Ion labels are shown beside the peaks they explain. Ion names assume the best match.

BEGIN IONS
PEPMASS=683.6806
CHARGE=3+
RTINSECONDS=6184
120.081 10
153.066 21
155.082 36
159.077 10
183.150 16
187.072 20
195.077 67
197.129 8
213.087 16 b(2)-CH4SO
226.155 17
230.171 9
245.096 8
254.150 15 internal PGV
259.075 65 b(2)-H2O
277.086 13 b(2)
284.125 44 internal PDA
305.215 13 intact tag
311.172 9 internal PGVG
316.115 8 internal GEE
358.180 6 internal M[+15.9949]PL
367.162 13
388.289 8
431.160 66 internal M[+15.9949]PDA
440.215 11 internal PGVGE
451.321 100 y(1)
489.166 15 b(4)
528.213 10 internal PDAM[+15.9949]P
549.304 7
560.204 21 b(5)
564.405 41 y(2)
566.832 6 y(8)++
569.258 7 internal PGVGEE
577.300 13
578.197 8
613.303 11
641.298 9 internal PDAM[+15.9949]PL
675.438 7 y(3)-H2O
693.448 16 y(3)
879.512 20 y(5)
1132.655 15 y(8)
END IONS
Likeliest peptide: [+42.0106]-SM[+15.9949]PDAM[+15.9949]PLPGVGEELK[+304.2071]
Assignment confidence: firm
Other possibilities: nothing close
Modified residues: acetylation on the N-terminus, oxidation on M2, oxidation on M6 and a TMTpro tag on K16; Calculated mass: 2048.0131 Da; Precursor error: +3.4 ppm; Bond coverage: 8 of 15; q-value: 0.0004; Order not fixed by the main ion series: S1-M2, P3-D4, M6-L8, P9-V11, G12-E13

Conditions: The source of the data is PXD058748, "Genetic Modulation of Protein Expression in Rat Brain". The sample comes from Rattus norvegicus. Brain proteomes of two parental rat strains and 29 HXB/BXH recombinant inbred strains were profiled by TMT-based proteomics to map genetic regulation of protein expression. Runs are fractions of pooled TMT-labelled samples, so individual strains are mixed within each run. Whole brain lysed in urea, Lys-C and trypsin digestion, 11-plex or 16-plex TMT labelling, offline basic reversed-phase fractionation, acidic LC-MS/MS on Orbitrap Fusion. The protease here was trypsin. Acquisition details: instrument Orbitrap Fusion, fragmentation HCD.